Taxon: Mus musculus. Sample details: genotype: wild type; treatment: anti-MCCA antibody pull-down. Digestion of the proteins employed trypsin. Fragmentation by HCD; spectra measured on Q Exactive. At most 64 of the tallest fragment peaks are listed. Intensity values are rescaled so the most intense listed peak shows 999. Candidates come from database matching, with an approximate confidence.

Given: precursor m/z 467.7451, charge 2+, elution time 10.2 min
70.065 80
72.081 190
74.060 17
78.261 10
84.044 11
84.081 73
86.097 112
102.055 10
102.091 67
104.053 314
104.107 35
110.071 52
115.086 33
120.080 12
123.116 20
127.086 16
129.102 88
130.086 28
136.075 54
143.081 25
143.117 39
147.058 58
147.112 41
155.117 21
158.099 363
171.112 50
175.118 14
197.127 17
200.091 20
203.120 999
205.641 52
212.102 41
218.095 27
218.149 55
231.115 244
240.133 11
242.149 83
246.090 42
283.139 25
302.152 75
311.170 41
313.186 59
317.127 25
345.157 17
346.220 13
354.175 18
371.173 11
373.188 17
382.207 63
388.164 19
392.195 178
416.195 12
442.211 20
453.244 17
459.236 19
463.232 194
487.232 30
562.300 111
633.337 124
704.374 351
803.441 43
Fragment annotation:
- 147.112: y1 +K
- 218.149: y2 +A
- 392.195: y3 +C(pam)
- 463.232: y4 +A
- 562.300: y5 +V
- 633.337: y6 +A
- 704.374: y7 +A
- 803.441: y8 +V
- 231.115: b2 +MV
- 302.152: b3 +A
- 373.188: b4 +A
- 129.102: y1-H2O
- 130.086: y1-NH3
- 203.120: a2
- 115.086: AA-CO internal
- 143.081: AA internal
- 143.117: VA-CO internal
- 171.112: VA internal
- 218.095: AC(pam)-CO internal
- 242.149: VAA internal
- 246.090: AC(pam) internal
- 313.186: AAVA internal
- 317.127: AC(pam)A internal
- 345.157: VAC(pam) internal
- 416.195: AVAC(pam) internal
- 72.081: immonium V
- 84.081: immonium K-NH3
- 104.053: immonium M
Sequence: MVAAVAC(pam)AK - 0.90
Modifications: propionamide on C7
Molecular formula: C39H71N11O11S2
Calculated mass: 933.4776 Da
Error: -2.1 ppm
Explained intensity: 72%
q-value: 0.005
Protein match: Methylcrotonoyl-CoA carboxylase beta chain, mitochondrial (Mccc2, Q3ULD5)
Neutral mass: 933.476 Da
Residues the ladder does not order: none